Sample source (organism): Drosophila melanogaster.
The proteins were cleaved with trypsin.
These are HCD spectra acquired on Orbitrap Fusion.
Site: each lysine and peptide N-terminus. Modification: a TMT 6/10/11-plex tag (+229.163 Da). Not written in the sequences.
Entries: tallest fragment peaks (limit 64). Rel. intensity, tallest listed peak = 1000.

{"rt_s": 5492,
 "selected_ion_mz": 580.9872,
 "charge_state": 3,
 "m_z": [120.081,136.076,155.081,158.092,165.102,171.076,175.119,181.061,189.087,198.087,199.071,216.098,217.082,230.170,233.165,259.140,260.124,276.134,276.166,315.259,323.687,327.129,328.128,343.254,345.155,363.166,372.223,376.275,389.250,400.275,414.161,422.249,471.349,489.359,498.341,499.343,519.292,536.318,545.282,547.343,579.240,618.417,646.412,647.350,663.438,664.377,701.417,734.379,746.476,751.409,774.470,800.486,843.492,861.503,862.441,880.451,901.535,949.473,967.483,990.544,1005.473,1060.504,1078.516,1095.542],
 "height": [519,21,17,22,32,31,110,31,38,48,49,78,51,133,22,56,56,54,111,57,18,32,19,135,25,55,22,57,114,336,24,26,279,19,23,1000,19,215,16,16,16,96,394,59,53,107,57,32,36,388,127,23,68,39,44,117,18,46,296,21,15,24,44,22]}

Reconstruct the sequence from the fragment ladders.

The precursor sits at m/z 580.9872 with charge 3+, so the neutral mass is 1739.940 Da.

From a start of water plus a proton (19.018), the y ions read from the C-terminal end:
y1 175.119: +156.101 = R
y2 276.166: +101.047 = T
y3 389.250: +113.084 = L/I
y4 536.318: +147.068 = F
y5 664.377: +128.059 = Q
y6 751.409: +87.032 = S
y7 880.451: +129.042 = E
y8 967.483: +87.032 = S
y9 1095.542: +128.059 = Q
From the final y ion to the whole peptide (MH+): 645.41 = an unresolved gap

b series, read from the N-terminus, beginning at a proton (1.007):
b1 343.254: +342.247 = L/I with the terminal +229.16
b2 400.275: +57.021 = G
b3 499.343: +99.068 = V
b4 646.412: +147.069 = F
b5 774.470: +128.058 = Q
b6 861.503: +87.033 = S
b7 990.544: +129.041 = E

Peptide matched to the spectrum: LGVFQSESQFITR, computed mass 1739.941 Da. Caveat: nothing in these steps tells L from I.

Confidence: 99%
Peak annotations: 499.343 [b3] | 120.081 [imm. F] | 646.412 [b4] | 751.409 [y6] | 400.275 [b2] | 967.483 [y8] | 471.349 [a3] | 536.318 [y4] | 343.254 [b1] | 230.170 [intact tag] | 774.470 [b5] | 880.451 [y7] | 389.250 [y3] | 276.166 [y2] | 175.119 [y1] | 664.377 [y5] | 618.417 [a4] | 216.098 [int QS] | 843.492 [b6-H2O] | 647.350 [y5-NH3] | 315.259 [a1] | 259.140 [y2-NH3] | 363.166 [int FQS] | 276.134 [int FQ] | 217.082 [int SE] | 199.071 [int SE-H2O] | 198.087 [int QS-H2O] | 949.473 [y8-H2O] | 862.441 [y7-H2O] | 1078.516 [y9-NH3] | 861.503 [b6] | 189.087 [int SE-CO] | 746.476 [a5] | 734.379 [y6-NH3] | 345.155 [int FQS-H2O] | 1095.542 [y9] | 372.223 [y3-NH3] | 158.092 [y1-NH3] | 990.544 [b7] | 519.292 [y4-NH3] | 323.687 [y5-H2O^2+]